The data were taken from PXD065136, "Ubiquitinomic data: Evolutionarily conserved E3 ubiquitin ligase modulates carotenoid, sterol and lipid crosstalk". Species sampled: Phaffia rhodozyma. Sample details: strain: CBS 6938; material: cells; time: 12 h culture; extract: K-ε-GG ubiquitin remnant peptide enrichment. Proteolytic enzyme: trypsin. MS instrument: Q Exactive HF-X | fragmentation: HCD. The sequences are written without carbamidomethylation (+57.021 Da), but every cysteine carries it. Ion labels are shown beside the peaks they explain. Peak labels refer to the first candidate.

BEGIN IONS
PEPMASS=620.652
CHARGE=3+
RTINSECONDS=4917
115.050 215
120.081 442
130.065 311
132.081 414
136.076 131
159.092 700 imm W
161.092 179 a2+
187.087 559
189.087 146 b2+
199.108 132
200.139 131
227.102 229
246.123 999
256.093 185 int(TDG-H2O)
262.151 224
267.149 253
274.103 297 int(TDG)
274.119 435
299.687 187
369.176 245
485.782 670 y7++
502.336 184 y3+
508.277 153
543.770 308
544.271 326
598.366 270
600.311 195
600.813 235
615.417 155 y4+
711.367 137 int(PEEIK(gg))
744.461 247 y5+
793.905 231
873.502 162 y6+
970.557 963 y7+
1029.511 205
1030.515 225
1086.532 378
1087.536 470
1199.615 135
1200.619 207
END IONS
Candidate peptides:
1) TSTDGEWLPEEIK(gg)LK: possible, 45%
2) TSTDGEWLPEEIKLK(gg): possible, 45%
Protein: Acyl-CoA N acyltransferase GNAT family (NAT10, A0A0F7SLD9); Protein positions: 109-123